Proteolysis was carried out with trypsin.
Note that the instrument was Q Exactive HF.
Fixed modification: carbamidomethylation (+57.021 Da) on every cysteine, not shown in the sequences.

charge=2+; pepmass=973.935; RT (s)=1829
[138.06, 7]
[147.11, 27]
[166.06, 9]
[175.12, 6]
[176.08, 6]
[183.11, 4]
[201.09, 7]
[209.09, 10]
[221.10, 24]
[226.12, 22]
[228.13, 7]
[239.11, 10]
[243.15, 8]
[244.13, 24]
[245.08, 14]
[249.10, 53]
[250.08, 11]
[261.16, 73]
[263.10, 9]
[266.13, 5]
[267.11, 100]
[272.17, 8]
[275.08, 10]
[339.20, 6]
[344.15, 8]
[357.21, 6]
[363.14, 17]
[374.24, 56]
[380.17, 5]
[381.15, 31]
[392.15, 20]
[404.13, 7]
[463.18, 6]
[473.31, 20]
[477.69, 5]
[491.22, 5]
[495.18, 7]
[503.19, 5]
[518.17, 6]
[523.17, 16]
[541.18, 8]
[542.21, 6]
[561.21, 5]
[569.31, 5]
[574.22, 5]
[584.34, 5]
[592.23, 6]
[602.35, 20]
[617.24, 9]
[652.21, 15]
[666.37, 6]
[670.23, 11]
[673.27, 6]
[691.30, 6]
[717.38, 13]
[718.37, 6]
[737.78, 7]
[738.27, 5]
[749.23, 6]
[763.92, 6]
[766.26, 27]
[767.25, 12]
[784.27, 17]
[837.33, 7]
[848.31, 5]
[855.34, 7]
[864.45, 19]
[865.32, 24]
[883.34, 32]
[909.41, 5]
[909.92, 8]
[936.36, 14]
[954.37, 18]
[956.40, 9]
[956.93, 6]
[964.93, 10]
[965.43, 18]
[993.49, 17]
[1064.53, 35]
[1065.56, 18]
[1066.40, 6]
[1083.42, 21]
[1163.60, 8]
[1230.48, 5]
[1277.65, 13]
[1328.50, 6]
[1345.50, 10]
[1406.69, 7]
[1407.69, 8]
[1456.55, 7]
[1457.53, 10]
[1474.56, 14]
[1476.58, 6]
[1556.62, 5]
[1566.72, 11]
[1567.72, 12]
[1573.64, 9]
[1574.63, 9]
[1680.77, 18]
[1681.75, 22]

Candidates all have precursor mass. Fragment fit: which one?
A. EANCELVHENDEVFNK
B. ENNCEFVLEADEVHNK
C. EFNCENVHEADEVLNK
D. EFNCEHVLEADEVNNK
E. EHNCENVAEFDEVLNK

The answer is E. Number of matched b and y ions: 4 for A, 4 for B, 12 for C, 3 for D and 30 for E.

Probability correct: 99%
Explained peaks: 147.11 -> y1 | 201.09 -> internal AE | 228.13 -> internal LN | 239.11 -> a2 | 243.15 -> y2-H2O | 244.13 -> y2-NH3 | 245.08 -> internal DE | 249.10 -> b2-H2O | 261.16 -> y2 | 263.10 -> internal FD | 267.11 -> b2 | 275.08 -> internal NC | 344.15 -> internal DEV | 357.21 -> y3-NH3 | 363.14 -> b3-H2O | 374.24 -> y3 | 381.15 -> b3 | 392.15 -> internal EFD | 404.13 -> internal NCE | 463.18 -> internal AEFD | 473.31 -> y4 | 477.69 -> b8++ | 491.22 -> internal FDEV | 518.17 -> internal NCEN | 523.17 -> b4-H2O | 541.18 -> b4 | 542.21 -> b9++ | 584.34 -> y5-H2O | 602.35 -> y5 | 652.21 -> b5-H2O | 670.23 -> b5 | 717.38 -> y6 | 737.78 -> b12++ | 766.26 -> b6-H2O | 767.25 -> b6-NH3 | 784.27 -> b6 | 855.34 -> a7 | 864.45 -> y7 | 865.32 -> b7-H2O | 883.34 -> b7 | 909.41 -> y15++ | 909.92 -> y15++ isotope | 936.36 -> b8-H2O | 954.37 -> b8 | 964.93 -> prec-H2O++ | 965.43 -> prec-H2O++ isotope | 993.49 -> y8 | 1064.53 -> y9 | 1066.40 -> b9-NH3 | 1083.42 -> b9 | 1163.60 -> y10 | 1230.48 -> b10 | 1277.65 -> y11 | 1328.50 -> b11-NH3 | 1345.50 -> b11 | 1406.69 -> y12 | 1407.69 -> y12 isotope | 1456.55 -> b12-H2O | 1457.53 -> b12-NH3 | 1474.56 -> b12 | 1556.62 -> b13-NH3 | 1566.72 -> y13 | 1567.72 -> y13 isotope | 1573.64 -> b13 | 1574.63 -> b13 isotope | 1680.77 -> y14